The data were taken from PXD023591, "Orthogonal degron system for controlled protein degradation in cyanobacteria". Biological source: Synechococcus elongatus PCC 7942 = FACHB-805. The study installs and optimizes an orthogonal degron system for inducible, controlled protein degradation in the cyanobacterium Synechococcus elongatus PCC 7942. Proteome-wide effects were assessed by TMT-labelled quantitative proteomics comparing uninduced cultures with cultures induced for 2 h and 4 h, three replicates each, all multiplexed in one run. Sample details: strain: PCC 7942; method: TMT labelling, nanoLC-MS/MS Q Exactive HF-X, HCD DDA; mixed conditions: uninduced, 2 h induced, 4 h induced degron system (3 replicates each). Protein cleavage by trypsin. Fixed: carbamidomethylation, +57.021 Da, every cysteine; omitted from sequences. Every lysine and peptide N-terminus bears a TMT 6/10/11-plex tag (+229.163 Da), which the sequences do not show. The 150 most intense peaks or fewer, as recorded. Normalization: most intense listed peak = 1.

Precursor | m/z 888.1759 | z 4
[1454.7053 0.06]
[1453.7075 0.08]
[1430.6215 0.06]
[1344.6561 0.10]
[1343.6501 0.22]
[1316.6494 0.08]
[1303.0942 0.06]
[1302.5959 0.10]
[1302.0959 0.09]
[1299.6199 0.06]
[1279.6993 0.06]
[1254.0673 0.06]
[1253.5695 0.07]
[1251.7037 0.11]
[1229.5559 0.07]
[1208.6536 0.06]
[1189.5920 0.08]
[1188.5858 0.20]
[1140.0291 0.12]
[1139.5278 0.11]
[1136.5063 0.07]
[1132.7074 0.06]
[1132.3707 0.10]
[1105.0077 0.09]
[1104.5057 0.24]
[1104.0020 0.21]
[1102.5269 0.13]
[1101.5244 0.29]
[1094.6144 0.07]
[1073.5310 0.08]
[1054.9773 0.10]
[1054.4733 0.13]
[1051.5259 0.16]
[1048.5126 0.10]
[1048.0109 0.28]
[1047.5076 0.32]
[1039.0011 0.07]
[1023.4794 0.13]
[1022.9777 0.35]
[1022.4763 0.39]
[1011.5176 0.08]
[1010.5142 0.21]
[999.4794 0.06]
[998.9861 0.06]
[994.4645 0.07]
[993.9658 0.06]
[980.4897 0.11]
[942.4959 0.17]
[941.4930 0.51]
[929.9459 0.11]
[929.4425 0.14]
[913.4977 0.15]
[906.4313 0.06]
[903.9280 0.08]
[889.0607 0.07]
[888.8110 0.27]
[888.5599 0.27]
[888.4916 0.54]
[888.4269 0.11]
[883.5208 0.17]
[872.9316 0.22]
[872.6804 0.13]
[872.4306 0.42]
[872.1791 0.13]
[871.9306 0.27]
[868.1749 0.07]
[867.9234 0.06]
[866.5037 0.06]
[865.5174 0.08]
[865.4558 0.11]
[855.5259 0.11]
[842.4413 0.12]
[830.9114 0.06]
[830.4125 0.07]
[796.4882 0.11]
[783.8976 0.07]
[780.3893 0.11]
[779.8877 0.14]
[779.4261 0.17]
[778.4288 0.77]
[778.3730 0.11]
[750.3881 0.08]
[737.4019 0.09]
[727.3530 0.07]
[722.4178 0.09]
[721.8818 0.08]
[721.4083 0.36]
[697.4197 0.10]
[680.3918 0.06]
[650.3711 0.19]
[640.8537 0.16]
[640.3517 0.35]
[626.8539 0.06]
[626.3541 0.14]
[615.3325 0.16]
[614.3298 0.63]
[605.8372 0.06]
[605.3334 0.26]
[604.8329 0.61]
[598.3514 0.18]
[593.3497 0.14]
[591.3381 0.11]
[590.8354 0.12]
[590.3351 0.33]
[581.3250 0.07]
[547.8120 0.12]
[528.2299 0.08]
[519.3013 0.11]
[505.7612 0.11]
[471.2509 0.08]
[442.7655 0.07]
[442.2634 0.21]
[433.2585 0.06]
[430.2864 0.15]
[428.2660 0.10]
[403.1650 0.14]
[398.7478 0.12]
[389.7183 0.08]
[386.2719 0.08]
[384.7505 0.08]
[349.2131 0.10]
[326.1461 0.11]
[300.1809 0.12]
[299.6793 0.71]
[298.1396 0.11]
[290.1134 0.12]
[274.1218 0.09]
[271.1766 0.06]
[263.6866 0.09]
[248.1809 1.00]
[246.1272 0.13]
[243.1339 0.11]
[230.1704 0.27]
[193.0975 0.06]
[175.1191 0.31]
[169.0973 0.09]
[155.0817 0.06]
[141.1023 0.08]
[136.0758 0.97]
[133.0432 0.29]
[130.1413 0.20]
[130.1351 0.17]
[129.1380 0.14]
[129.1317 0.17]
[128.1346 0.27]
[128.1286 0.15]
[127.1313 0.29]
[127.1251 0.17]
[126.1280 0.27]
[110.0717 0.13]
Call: RPDVVSPGGNAYGEDM[+15.9949]TATCLRDLDYYLR (confidence 0.99)
Share of listed intensity explained: 48%; Bonds covered: 17 of 28; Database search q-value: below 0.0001; Protein: Allophycocyanin alpha chain (apcA, P06112); Protein positions: 62-90; Order not fixed by the main ion series: P2-D3, P7-G8, E14-D15, A18-D23, L24-D25, Y26-L28
Peak annotations: reporter ion = 126.1280 | reporter ion = 127.1251 | reporter ion = 127.1313 | reporter ion = 128.1286 | reporter ion = 128.1346 | reporter ion = 129.1317 | reporter ion = 129.1380 | reporter ion = 130.1351 | reporter ion = 130.1413 | imm. C(cam) = 133.0432 | imm. Y = 136.0758 | y1 = 175.1191 | cleaved tag = 230.1704 | y2-NH3 = 271.1766 | b3++ = 299.6793 | b3++ isotope = 300.1809 | internal PGGN = 326.1461 | b4++ = 349.2131 | b1 = 386.2719 | b5++ = 398.7478 | b6-H2O++ = 433.2585 | b6++ = 442.2634 | b6++ isotope = 442.7655 | b8++ = 519.3013 | b9++ = 547.8120 | b3-NH3 = 581.3250 | b3 = 598.3514 | b10++ = 604.8329 | b10++ isotope = 605.3334 | b10++ 2nd isotope = 605.8372 | y4 = 614.3298 | y4 isotope = 615.3325 | b11++ = 640.3517 | b11++ isotope = 640.8537 | b4-NH3 = 680.3918 | b4 = 697.4197 | b12++ = 721.8818 | b13++ = 750.3881 | y12++ = 779.8877 | y12++ isotope = 780.3893 | b5 = 796.4882 | y13++ = 830.4125 | y13++ isotope = 830.9114 | y6 = 842.4413 | a6 = 855.5259 | b6-H2O = 865.5174 | y14-CH4SO++ = 871.9306 | precursor-CH4SO++++ = 872.1791 | b15++ = 872.4306 | b15++ isotope = 872.9316 | b6 = 883.5208 | y14++ = 903.9280 | y17-CH4SO++ = 1022.4763 | y17-CH4SO++ isotope = 1022.9777 | y17-CH4SO++ 2nd isotope = 1023.4794 | y17++ = 1054.4733 | y17++ isotope = 1054.9773 | b9 = 1094.6144 | b10 = 1208.6536 | a11 = 1251.7037 | b11 = 1279.6993